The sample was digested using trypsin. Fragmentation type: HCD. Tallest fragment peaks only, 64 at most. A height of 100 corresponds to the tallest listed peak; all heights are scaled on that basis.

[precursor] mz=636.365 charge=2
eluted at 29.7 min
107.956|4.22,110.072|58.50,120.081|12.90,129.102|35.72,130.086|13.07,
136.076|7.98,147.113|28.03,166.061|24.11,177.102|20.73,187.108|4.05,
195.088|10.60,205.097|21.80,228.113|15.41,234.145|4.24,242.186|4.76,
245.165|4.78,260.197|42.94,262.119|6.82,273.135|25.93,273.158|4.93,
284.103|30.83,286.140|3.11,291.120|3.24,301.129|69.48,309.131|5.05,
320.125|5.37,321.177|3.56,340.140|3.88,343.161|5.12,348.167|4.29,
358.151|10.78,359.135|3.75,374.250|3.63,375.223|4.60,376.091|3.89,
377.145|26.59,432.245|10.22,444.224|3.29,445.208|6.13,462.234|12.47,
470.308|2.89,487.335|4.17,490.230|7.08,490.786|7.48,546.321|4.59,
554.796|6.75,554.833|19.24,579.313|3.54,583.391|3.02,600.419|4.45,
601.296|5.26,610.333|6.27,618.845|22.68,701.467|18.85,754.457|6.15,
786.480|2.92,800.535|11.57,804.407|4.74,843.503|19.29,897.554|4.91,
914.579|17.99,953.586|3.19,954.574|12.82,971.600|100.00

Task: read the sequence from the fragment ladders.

At charge 2+, a precursor m/z of 636.365 gives a neutral mass of 1270.715 Da.

With water plus a proton (19.018) as the starting point, the y ladder from the C-terminus reads:
y1 147.113: +128.095 = K
y3 374.250: +227.137 = a gap (could be A + R, or L/I + N, or Q + V, in either order)
y4 487.335: +113.085 = L/I
y5 600.419: +113.084 = L/I
y6 701.467: +101.048 = T
y7 800.535: +99.068 = V
y8 914.579: +114.044 = N
y9 971.600: +57.021 = G
From the last y ion to the whole peptide (MH+): 300.12 = a gap (could be H + Y, or N + W, in either order)

b ladder, starting at 1.007 for a proton, read from the N-terminus:
b2 301.129: +300.122 = a gap (could be H + Y, or N + W, in either order)
b3 358.151: +57.022 = G

Reading, N- to C-terminus: <300.122>GNVTLL<227.137>K (unresolved stretches are given as masses). L is written for L/I.

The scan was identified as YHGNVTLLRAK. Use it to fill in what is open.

The gap of 300.122 is YH, calculated 300.122.
The gap of 227.137 is RA, calculated 227.138.
Whole peptide: calculated 1270.715 Da, measured 1270.715.

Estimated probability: 99%
Annotation: 110.072 [imm H], 129.102 [y(1)-H2O], 130.086 [y(1)-NH3], 136.076 [imm Y], 147.113 [y(1)], 195.088 [internal-HG], 273.135 [a(2)], 301.129 [b(2)], 309.131 [internal-HGN], 340.140 [b(3)-H2O], 358.151 [b(3)], 374.250 [y(3)], 470.308 [y(4)-NH3], 487.335 [y(4)], 546.321 [y(10)-NH3++], 554.796 [b(10)-NH3++], 554.833 [y(10)++], 583.391 [y(5)-NH3], 600.419 [y(5)], 701.467 [y(6)], 800.535 [y(7)], 897.554 [y(8)-NH3], 914.579 [y(8)], 953.586 [y(9)-H2O], 954.574 [y(9)-NH3], 971.600 [y(9)]